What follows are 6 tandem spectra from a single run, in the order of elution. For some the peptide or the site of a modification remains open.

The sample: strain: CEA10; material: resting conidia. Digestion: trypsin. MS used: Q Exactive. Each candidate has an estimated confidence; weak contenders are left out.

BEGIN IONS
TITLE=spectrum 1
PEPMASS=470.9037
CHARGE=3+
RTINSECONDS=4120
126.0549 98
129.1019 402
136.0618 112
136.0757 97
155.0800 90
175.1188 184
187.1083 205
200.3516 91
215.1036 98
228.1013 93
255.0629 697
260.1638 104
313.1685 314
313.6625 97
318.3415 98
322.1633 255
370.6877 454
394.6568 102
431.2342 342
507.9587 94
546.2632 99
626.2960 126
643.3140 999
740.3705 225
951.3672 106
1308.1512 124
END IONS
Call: QDKEGIPPDQQR (confidence 90%)
Modified residues: none | Bonds covered: 5 of 11 | Order not fixed by the main ion series: Q1-I6
Fragment ions:
y1: 175.1188
y3: 431.2342
y4: 546.2632
y5: 643.3140
y5++: 322.1633
y6: 740.3705
y6++: 370.6877
y5-NH3: 626.2960

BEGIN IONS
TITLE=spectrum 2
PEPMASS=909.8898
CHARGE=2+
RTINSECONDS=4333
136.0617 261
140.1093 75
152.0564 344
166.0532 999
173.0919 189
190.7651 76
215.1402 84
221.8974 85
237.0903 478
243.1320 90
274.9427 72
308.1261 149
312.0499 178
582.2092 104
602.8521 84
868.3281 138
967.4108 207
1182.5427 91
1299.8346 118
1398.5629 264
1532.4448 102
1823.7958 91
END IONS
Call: IEEDEDHVQSTDIAAM[Oxidation] (confidence 90%)
Modified residues: oxidation on M16 | Bonds covered: 7 of 15 | Order not fixed by the main ion series: I1-E2, E3-H7, Q9-D12
Fragment ions:
y1: 166.0532
y2: 237.0903
y3: 308.1261
b2: 243.1320
b7: 868.3281
b8: 967.4108
b12: 1398.5629
y2-CH4SO: 173.0919
a2: 215.1402

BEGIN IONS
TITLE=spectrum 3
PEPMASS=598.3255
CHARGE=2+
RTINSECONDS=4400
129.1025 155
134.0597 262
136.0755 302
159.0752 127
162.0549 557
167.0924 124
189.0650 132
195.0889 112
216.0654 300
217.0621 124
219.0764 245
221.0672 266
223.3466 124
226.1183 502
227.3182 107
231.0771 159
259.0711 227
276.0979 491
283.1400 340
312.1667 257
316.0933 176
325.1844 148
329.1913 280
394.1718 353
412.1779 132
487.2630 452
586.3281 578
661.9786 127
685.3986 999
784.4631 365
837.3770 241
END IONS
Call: EGPQVVVGTPGR (confidence 90%)
Modified residues: none | Bonds covered: 5 of 11 | Protein: ATP-dependent RNA helicase eIF4A (tif1, Q4WX43) | Order not fixed by the main ion series: E1-Q4, G8-T9, P10-R12
Fragment ions:
y3: 329.1913
y5: 487.2630
y6: 586.3281
y7: 685.3986
y8: 784.4631
b4: 412.1779
y3-NH3: 312.1667
b4-H2O: 394.1718
a2: 159.0752
int(PQ): 226.1183
int(GPQ): 283.1400
int(PQV): 325.1844

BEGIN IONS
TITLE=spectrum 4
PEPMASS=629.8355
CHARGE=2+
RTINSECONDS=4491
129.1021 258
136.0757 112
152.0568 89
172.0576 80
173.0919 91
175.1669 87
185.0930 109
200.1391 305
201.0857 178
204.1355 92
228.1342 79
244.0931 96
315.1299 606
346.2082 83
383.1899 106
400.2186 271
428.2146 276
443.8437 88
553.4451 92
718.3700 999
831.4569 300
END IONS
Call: AENIIPSSTGAAK (confidence 90%)
Modified residues: none | Bonds covered: 5 of 12 | Protein: Glyceraldehyde-3-phosphate dehydrogenase (AFUA_5G01030, Q4WDX7) | Order not fixed by the main ion series: A1-E2, P6-T9, G10-K13
Fragment ions:
y4: 346.2082
y8: 718.3700
y9: 831.4569
b2: 201.0857
b3: 315.1299
b4: 428.2146
y1-H2O: 129.1021
y2-H2O: 200.1391
a2: 173.0919
a4: 400.2186
int(PS): 185.0930
int(NI): 228.1342
int(EN): 244.0931

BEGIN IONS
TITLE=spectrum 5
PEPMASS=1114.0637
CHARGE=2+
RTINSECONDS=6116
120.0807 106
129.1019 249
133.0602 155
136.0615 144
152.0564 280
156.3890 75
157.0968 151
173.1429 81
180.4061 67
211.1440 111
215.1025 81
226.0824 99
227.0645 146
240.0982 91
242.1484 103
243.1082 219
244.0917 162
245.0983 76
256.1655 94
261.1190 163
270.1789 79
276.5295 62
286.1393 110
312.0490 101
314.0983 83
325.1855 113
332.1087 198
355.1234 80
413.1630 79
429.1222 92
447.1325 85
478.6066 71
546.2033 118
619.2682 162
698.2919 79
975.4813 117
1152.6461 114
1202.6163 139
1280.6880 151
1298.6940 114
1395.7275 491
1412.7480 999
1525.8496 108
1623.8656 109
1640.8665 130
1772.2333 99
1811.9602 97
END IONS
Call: GVVDSEDLPLNLSRETLQQN (confidence 90%)
Modified residues: none | Bonds covered: 9 of 19 | Order not fixed by the main ion series: G1-V2, D4-E6, P9-L10, N11-L12, S13-Q18
Fragment ions:
y1: 133.0602
y2: 261.1190
y8: 975.4813
y10: 1202.6163
y12: 1412.7480
y13: 1525.8496
y14: 1640.8665
b2: 157.0968
b3: 256.1655
y2-H2O: 243.1082
y2-NH3: 244.0917
y11-NH3: 1298.6940
y12-NH3: 1395.7275
y14-NH3: 1623.8656
a2: 129.1019
int(LP): 211.1440
int(VD): 215.1025
int(LQ): 242.1484
int(DSE-H2O): 314.0983
int(PLN): 325.1855
int(DSE): 332.1087
int(DSED): 447.1325

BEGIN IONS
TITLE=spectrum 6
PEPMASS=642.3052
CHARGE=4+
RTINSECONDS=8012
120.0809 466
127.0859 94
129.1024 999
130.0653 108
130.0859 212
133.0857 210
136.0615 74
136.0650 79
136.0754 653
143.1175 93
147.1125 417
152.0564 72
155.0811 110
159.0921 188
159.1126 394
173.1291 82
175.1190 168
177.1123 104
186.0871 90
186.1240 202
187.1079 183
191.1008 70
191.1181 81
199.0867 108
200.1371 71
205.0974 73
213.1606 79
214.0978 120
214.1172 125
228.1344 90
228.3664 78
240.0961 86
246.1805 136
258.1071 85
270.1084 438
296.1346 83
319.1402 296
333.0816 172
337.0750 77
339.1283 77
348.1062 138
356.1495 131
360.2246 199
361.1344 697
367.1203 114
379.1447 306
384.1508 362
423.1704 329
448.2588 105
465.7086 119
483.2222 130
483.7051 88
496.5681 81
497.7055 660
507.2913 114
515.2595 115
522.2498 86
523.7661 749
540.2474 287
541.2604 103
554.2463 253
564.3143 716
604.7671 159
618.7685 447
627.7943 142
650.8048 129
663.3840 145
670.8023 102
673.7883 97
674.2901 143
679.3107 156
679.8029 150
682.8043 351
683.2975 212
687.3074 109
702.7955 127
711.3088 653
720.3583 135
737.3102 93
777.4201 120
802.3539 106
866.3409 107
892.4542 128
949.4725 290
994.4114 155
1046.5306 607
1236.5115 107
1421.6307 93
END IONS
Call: SVEM[Oxidation]HHQ[Deamidated]QLQEGVPGDNVGFNVK (confidence 75%); SVEM[Oxidation]HHQQ[Deamidated]LQEGVPGDNVGFNVK (confidence 20%)
Protein: Elongation factor 1-alpha (AFUA_1G06390, Q4WJD2)
Fragment ions under the best match:
y1: 147.1125
y2: 246.1805
y3: 360.2246
y4: 507.2913
y5: 564.3143
y6: 663.3840
y7: 777.4201
y8: 892.4542
y9: 949.4725
y10: 1046.5306
y10++: 523.7661
b2: 187.1079
b6: 737.3102
b7: 866.3409
b8: 994.4114
b8++: 497.7055
b9++: 554.2463
b11++: 682.8043
b12++: 711.3088
b19+++: 687.3074
y1-H2O: 129.1024
y1-NH3: 130.0859
y10-NH3++: 515.2595
b11-H2O++: 673.7883
b11-NH3++: 674.2901
b12-NH3++: 702.7955
a2: 159.1126
int(PG-CO): 127.0859
int(PG): 155.0811
int(NV-CO): 186.1240
int(GF): 205.0974
int(NV): 214.1172
int(Q[Deamidated]Q): 258.1071
int(PGD): 270.1084
int(GFN): 319.1402
int(PGDN): 384.1508
int(PGDNV): 483.2222
immonium F: 120.0809